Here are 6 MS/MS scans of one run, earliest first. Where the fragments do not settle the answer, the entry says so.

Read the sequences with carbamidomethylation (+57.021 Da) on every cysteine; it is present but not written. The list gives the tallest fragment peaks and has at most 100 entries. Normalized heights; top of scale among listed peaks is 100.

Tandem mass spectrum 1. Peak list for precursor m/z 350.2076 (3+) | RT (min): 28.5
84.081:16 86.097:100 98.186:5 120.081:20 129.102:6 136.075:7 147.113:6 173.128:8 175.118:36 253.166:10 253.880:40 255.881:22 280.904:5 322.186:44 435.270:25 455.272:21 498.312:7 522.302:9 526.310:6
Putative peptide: LRANASLFR as its M+1 isotope 0.99
Chemical formula: C46H78N16O12
Matched intensity: 71%
Backbone bonds with an ion: 5 of 8
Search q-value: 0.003
Assignments: 86.097: imm(L/I); 120.081: imm(F); 175.118: y1; 253.166: b2-NH3; 322.186: y2; 435.270: y3; 455.272: b4; 498.312: a5; 522.302: y4; 526.310: b5

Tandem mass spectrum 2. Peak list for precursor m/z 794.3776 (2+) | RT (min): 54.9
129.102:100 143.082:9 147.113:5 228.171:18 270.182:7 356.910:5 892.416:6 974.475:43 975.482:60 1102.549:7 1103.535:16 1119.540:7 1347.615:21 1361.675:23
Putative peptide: KVAANWDDDGAPAEK as its M+1 isotope 0.60 / other 0.40
Assignments: 129.102: y1-H2O; 147.113: y1; 228.171: b2

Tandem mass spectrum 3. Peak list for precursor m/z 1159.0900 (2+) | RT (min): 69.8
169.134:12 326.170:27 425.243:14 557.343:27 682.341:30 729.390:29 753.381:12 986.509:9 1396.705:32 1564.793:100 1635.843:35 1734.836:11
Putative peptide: AADPVEVAPAPVVDAAN(+0.98)GDAPLTR 0.90
Chemical formula: C100H161N27O36
Matched intensity: 91%
Backbone bonds with an ion: 5 of 23
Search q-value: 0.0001
Assignments: 326.170: int. PVE; 425.243: int. PVEV; 557.343: y5; 682.341: b7; 729.390: y7; 753.381: b8; 1396.705: y14; 1564.793: y16; 1635.843: y17

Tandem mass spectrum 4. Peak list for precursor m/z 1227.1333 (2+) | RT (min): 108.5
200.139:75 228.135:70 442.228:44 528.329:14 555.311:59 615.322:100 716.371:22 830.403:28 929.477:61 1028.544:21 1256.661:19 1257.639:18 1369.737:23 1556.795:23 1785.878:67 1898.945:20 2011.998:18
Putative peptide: NIVDLIN(+0.98)DGEIDIVVNTPSGGAAR 0.45 / other 0.55
Assignments: 200.139: a2; 228.135: b2; 442.228: b4; 555.311: b5; 615.322: y7; 716.371: y8; 830.403: y9; 929.477: y10; 1028.544: y11; 1256.661: y13; 1369.737: y14; 1785.878: y18; 1898.945: y19; 2011.998: y20

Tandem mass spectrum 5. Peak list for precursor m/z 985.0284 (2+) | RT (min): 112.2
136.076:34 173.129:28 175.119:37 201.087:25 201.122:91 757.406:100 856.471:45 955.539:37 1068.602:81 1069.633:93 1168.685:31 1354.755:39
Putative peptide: SLVDAEADVLVVPAEWVR as its M+1 isotope 0.90
Chemical formula: C89H142N22O28
Matched intensity: 69%
Backbone bonds with an ion: 6 of 17
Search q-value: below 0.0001
Assignments: 173.129: a2; 175.119: y1; 201.087: int. AE; 201.122: b2; 757.406: y6; 856.471: y7; 955.539: y8; 1068.602: y9

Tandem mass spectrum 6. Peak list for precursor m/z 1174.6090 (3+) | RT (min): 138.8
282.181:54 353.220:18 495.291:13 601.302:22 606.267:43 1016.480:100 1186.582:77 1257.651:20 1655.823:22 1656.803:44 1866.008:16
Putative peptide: TPTAVMPIEVGGGNSMIPIAAAALAGLPVVDGDAMGR as its M+2 isotope 0.60 / other 0.40
Assignments: 282.181: int. PIA; 353.220: int. PIAA; 495.291: int. PIAAAA; 601.302: b6; 606.267: y6; 1016.480: y10; 1186.582: y12; 1655.823: b17

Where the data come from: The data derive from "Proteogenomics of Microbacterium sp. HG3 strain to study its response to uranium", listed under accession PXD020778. The sample was prepared from Microbacterium sp. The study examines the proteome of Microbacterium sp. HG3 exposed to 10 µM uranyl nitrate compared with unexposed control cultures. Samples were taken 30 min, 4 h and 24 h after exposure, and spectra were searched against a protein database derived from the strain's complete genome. The sample: strain: HG3. Protein cleavage by trypsin. Recorded on Q Exactive HF.